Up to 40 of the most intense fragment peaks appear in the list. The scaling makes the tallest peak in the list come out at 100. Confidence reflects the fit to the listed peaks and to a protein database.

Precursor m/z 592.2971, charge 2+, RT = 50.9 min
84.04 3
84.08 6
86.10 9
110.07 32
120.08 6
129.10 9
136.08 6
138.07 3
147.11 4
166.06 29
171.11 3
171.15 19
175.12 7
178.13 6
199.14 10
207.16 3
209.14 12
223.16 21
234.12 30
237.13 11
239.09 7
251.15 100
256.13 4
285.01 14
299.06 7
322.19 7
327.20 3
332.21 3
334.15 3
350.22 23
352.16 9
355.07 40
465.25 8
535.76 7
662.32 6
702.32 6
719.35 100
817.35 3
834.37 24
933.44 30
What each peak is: y1 at 175.12, y2 at 322.19, y5 at 719.35, y6 at 834.37, y7 at 933.44, y8^2+ at 535.76, b2 at 251.15, b3 at 350.22, b4 at 465.25, y5-NH3 at 702.32, y6-NH3 at 817.35, b3-H2O at 332.21, a2 at 223.16, int HV-CO at 209.14, int HV at 237.13, int HVD at 352.16, immonium L/I at 86.10, immonium H at 110.07, immonium F at 120.08
Plausible peptides: {"LHVDPE(+57.02)NFR": "70%"}

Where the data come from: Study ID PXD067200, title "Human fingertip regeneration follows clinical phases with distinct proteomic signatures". The material is from Homo sapiens. Conditions of this sample: material: wound fluid; clinical group: fingertip amputation wound; treatment: silicone finger cap. Enzyme used for proteolysis: trypsin. Note that the instrument was Q Exactive HF.